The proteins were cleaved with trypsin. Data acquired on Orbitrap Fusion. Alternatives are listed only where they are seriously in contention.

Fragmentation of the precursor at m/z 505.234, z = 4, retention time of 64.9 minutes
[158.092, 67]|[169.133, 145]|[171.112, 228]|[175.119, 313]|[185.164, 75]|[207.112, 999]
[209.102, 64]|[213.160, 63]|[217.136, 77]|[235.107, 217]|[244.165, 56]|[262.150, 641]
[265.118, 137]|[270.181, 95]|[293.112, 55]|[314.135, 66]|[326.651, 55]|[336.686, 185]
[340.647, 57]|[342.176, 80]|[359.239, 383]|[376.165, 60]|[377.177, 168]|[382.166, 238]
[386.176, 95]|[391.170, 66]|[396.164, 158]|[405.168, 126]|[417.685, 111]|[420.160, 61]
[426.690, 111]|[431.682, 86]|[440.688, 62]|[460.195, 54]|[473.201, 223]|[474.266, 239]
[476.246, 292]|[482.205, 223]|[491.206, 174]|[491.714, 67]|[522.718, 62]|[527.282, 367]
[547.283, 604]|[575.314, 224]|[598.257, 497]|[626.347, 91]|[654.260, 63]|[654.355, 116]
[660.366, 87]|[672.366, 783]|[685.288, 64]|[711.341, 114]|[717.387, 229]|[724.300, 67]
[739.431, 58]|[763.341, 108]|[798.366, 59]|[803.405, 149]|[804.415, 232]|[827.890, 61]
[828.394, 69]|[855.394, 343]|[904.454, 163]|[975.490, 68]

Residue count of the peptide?
Peptide length = 19 residues.

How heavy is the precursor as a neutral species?
Applying (m/z − 1.00728) × 4 yields 2016.907 Da.

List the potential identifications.
AYEGGGHAYHATMPTDALR - firm, 99%

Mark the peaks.
175.119  y1
359.239  y3
474.266  y4
575.314  y5
672.366  y6
336.686  y6 2+
803.405  y7
904.454  y8
975.490  y9
827.890  y16 2+
235.107  b2
158.092  y1-NH3
654.355  y6-H2O
654.260  b7-H2O
207.112  a2
314.135  int(PTD)
828.394  y16 2+ M+1
Apparently also in the isolation window: GGRDPDISGLAVDSR [z=3] - y2 262.150, y3 377.177, b4 386.176, y4 476.246, y5 547.283, b6 598.257, y6 660.366, b7 711.341, y7 717.387, y8 804.415, b9 855.394